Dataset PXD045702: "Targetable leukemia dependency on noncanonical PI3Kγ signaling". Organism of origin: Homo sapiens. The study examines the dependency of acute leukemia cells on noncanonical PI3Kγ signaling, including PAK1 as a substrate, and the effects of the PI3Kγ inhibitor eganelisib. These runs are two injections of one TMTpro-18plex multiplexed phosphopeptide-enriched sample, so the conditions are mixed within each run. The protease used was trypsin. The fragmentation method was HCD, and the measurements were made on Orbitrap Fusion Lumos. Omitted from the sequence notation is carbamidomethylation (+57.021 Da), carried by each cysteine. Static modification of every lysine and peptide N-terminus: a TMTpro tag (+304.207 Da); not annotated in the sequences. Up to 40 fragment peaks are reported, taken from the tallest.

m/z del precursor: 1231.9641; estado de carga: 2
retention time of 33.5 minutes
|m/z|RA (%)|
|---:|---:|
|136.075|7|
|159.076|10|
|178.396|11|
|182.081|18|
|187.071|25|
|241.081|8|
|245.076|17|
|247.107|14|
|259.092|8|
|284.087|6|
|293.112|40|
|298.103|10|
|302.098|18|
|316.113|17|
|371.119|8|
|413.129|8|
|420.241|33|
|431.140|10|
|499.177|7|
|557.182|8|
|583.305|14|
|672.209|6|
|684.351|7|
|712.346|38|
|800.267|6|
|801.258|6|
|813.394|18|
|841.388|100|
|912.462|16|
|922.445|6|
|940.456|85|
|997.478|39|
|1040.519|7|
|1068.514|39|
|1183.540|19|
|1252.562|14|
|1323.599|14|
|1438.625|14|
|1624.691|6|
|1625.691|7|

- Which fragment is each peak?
  182.081 is y1 +Y; 420.241 is b1 +D; 583.305 is b2 +Y; 712.346 is b3 +E; 841.388 is b4 +E; 940.456 is b5 +V; 997.478 is b6 +G; 1068.514 is b7 +A; 1183.540 is b8 +D; 293.112 is y2-H2O; 922.445 is b5-H2O; 1252.562 is b9-H3PO4; 1323.599 is b10-H3PO4; 1438.625 is b11-H3PO4; 1624.691 is b13-H3PO4; 684.351 is a3; 813.394 is a4; 912.462 is a5; 1040.519 is a7; 159.076 is int AD-CO; 187.071 is int AD; 241.081 is int EE-H2O; 245.076 is int ED; 259.092 is int EE; 284.087 is int DGE-H2O; 298.103 is int EGE-H2O; 302.098 is int DGE; 316.113 is int EGE; 431.140 is int GEDE; 136.075 is imm(Y); 1625.691 is b13-H3PO4 iso1

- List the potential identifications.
  1. DYEEVGADS(+79.97)ADGEDEGEEY: 0.99

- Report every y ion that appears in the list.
  y1.